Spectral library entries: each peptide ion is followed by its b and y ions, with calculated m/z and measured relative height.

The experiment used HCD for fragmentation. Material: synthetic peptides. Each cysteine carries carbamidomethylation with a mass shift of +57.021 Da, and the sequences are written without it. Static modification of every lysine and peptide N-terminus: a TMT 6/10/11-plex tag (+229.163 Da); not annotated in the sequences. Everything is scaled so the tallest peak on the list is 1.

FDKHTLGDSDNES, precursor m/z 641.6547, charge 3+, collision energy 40
-----
mz[106.050] = 0.17 = y1
mz[235.092] = 0.02 = y2
mz[377.239] = 0.10 = b1
mz[425.265] = 0.56 = b3++
mz[492.266] = 0.58 = b2
mz[493.795] = 1.00 = b4++
mz[544.319] = 0.54 = b5++
mz[600.861] = 0.28 = b6++
mz[629.371] = 0.17 = b7++
mz[686.885] = 0.58 = b8++
mz[730.401] = 0.06 = b9++
mz[787.914] = 0.49 = b10++
mz[844.936] = 0.15 = b11++
mz[849.523] = 0.02 = b3
mz[986.582] = 0.02 = b4
-----

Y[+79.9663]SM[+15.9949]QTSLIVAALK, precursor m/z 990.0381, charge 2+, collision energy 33
-----
mz[376.276] = 1.00 = y1
mz[473.200] = 0.31 = b1
mz[489.360] = 0.45 = y2
mz[560.232] = 0.12 = b2
mz[560.397] = 0.47 = y3
mz[631.434] = 0.58 = y4
mz[707.267] = 0.07 = b3
mz[730.502] = 0.45 = y5
mz[835.326] = 0.13 = b4
mz[843.586] = 0.38 = y6
mz[956.671] = 0.16 = y7
mz[1043.703] = 0.25 = y8
mz[1136.490] = 0.11 = b7
mz[1144.750] = 0.20 = y9
mz[1249.574] = 0.16 = b8
mz[1272.809] = 0.11 = y10
mz[1348.642] = 0.17 = b9
mz[1419.679] = 0.12 = b10
mz[1490.716] = 0.08 = b11
mz[1603.800] = 0.08 = b12
-----

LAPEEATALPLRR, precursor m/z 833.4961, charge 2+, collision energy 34
-----
mz[175.119] = 0.95 = y1
mz[331.220] = 0.09 = y2
mz[343.254] = 1.00 = b1
mz[414.291] = 0.66 = b2
mz[513.806] = 0.04 = y9++
mz[541.357] = 0.06 = y4
mz[626.854] = 0.08 = y11++
mz[640.387] = 0.11 = b4
mz[662.373] = 0.04 = y12++
mz[746.440] = 0.08 = b12++
mz[769.429] = 0.53 = b5
mz[840.466] = 0.11 = b6
mz[897.563] = 0.08 = y8
mz[941.514] = 0.10 = b7
mz[1012.551] = 0.24 = b8
mz[1026.605] = 0.04 = y9
mz[1125.635] = 0.20 = b9
mz[1252.701] = 0.12 = y11
mz[1323.738] = 0.07 = y12
mz[1335.772] = 0.04 = b11
mz[1491.873] = 0.17 = b12
-----

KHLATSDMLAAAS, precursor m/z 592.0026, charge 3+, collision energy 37
-----
mz[106.050] = 0.03 = y1
mz[177.087] = 0.06 = y2
mz[362.747] = 0.03 = b2++
mz[419.289] = 0.05 = b3++
mz[454.808] = 0.06 = b4++
mz[505.332] = 0.04 = b5++
mz[548.848] = 0.02 = b6++
mz[587.428] = 0.01 = b1
mz[606.361] = 1.00 = b7++
mz[671.881] = 0.53 = b8++
mz[728.423] = 0.17 = b9++
mz[763.942] = 0.06 = b10++
-----

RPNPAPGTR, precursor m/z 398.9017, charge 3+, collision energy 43
-----
mz[175.119] = 0.55 = y1
mz[193.639] = 0.08 = b1++
mz[215.624] = 0.06 = y4++
mz[242.166] = 0.05 = b2++
mz[276.167] = 0.06 = y2
mz[299.187] = 0.39 = b3++
mz[333.188] = 0.15 = y3
mz[347.714] = 0.33 = b4++
mz[383.232] = 0.36 = b5++
mz[386.271] = 0.06 = b1
mz[430.241] = 1.00 = y4
mz[431.758] = 0.10 = b6++
mz[460.269] = 0.07 = b7++
mz[483.324] = 0.04 = b2
mz[501.278] = 0.19 = y5
mz[597.367] = 0.08 = b3
mz[598.331] = 0.29 = y6
mz[765.457] = 0.05 = b5
mz[809.426] = 0.13 = y8
-----

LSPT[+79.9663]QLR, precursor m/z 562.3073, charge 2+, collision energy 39
-----
mz[175.119] = 1.00 = y1
mz[288.203] = 0.11 = y2
mz[343.254] = 0.53 = b1
mz[416.262] = 0.17 = y3
mz[430.286] = 0.65 = b2
mz[527.339] = 0.03 = b3
mz[949.496] = 0.02 = b6
-----

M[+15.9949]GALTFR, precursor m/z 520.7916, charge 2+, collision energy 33
-----
mz[175.119] = 1.00 = y1
mz[322.187] = 0.11 = y2
mz[377.206] = 0.11 = b1
mz[505.264] = 0.11 = b3
mz[618.348] = 0.22 = b4
mz[664.378] = 0.56 = y6
mz[719.396] = 0.33 = b5
-----

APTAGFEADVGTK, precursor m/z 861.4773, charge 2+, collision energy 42
-----
mz[301.207] = 1.00 = b1
mz[376.276] = 0.41 = y1
mz[398.260] = 0.10 = b2
mz[477.323] = 0.19 = y2
mz[499.308] = 0.20 = b3
mz[534.345] = 0.57 = y3
mz[570.345] = 0.14 = b4
mz[627.366] = 0.18 = b5
mz[633.413] = 0.55 = y4
mz[748.440] = 0.14 = y5
mz[774.435] = 0.10 = b6
mz[819.477] = 0.17 = y6
mz[903.477] = 0.12 = b7
mz[948.520] = 0.07 = y7
mz[974.514] = 0.03 = b8
mz[1089.541] = 0.19 = b9
mz[1095.588] = 0.03 = y8
mz[1152.610] = 0.06 = y9
mz[1188.610] = 0.02 = b10
mz[1223.647] = 0.04 = y10
mz[1245.631] = 0.02 = b11
mz[1421.747] = 0.04 = y12
-----

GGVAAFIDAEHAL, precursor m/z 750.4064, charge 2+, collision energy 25
-----
mz[340.198] = 0.24 = y3
mz[443.282] = 0.02 = b3
mz[469.241] = 0.04 = y4
mz[514.319] = 0.03 = b4
mz[540.278] = 0.08 = y5
mz[585.356] = 0.04 = b5
mz[649.341] = 0.86 = b11++
mz[655.305] = 0.03 = y6
mz[684.859] = 1.00 = b12++
mz[732.424] = 0.09 = b6
mz[768.389] = 0.01 = y7
mz[845.508] = 0.05 = b7
mz[960.535] = 0.13 = b8
mz[1031.572] = 0.06 = b9
mz[1057.531] = 0.01 = y10
mz[1160.615] = 0.30 = b10
-----

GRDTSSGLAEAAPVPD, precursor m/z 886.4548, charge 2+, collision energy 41
-----
mz[231.098] = 1.00 = y2
mz[443.293] = 0.03 = b2
mz[502.272] = 0.21 = b8++
mz[537.791] = 0.30 = b9++
mz[558.320] = 0.09 = b3
mz[602.312] = 1.00 = b10++
mz[637.831] = 0.60 = b11++
mz[659.367] = 0.06 = b4
mz[673.349] = 0.24 = b12++
mz[721.875] = 0.03 = b13++
mz[890.453] = 0.03 = b7
mz[1003.537] = 0.04 = b8
mz[1074.574] = 0.04 = b9
mz[1203.617] = 0.12 = b10
mz[1274.654] = 0.06 = b11
mz[1345.691] = 0.06 = b12
-----

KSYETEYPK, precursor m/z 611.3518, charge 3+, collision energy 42
-----
mz[237.168] = 0.10 = y2++
mz[294.218] = 0.06 = b1++
mz[337.734] = 0.11 = b2++
mz[376.276] = 0.29 = y1
mz[419.265] = 0.12 = b3++
mz[473.328] = 1.00 = y2
mz[483.787] = 0.31 = b4++
mz[534.310] = 0.22 = b5++
mz[587.428] = 0.08 = b1
mz[598.832] = 0.50 = b6++
mz[636.392] = 0.18 = y3
mz[674.460] = 0.04 = b2
mz[680.363] = 0.09 = b7++
mz[765.434] = 0.07 = y4
mz[866.482] = 0.08 = y5
mz[966.566] = 0.06 = b4
mz[995.525] = 0.03 = y6
mz[1067.614] = 0.05 = b5
mz[1158.588] = 0.02 = y7
mz[1196.656] = 0.11 = b6
mz[1245.620] = 0.02 = y8
mz[1359.720] = 0.03 = b7
-----